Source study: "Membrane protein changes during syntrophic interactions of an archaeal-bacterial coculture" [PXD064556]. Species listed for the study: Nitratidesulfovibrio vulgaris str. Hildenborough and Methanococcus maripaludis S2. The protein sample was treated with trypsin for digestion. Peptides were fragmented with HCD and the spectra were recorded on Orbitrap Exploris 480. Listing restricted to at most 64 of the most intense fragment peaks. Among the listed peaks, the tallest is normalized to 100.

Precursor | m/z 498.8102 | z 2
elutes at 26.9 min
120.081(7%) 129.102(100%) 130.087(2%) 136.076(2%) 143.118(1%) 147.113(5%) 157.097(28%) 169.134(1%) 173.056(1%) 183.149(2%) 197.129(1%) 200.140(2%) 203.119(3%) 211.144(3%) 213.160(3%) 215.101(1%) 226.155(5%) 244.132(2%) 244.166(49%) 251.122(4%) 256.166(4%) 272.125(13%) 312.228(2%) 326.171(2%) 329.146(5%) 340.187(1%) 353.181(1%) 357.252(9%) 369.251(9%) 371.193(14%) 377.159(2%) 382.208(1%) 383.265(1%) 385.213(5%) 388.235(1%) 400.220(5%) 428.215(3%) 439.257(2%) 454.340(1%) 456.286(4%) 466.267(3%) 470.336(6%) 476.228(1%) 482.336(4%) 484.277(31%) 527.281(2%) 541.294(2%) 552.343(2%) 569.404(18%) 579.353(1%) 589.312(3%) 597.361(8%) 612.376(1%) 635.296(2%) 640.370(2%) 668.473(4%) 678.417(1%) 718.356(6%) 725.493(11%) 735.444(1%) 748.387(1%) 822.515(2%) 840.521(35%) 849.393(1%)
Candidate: GVDGVVLIPK (confidence 99%)
Modified residues: none; Molecular formula: C46H81N11O13; Calculated monoisotopic mass: 995.6015 Da; Error: +4.3 ppm; Intensity explained: 75%; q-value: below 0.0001; Taxon: Methanococcus maripaludis; Residues the ladder does not order: G1-V2
Fragment ions:
mz,ion
147.11,y1
244.17,y2
357.25,y3
470.34,y4
569.40,y5
668.47,y6
725.49,y7
840.52,y8
157.10,b2
272.13,b3
329.15,b4
428.22,b5
527.28,b6
640.37,b7
130.09,y1-NH3
226.16,y2-H2O
822.52,y8-H2O
735.44,b8-H2O
129.10,a2
244.13,a3
400.22,a5
612.38,a7
173.06,internal DG
183.15,internal IP-CO
211.14,internal IP
213.16,internal VL
215.10,internal VD
256.17,internal GVV
312.23,internal VVL
369.25,internal GVVL
371.19,internal VDGV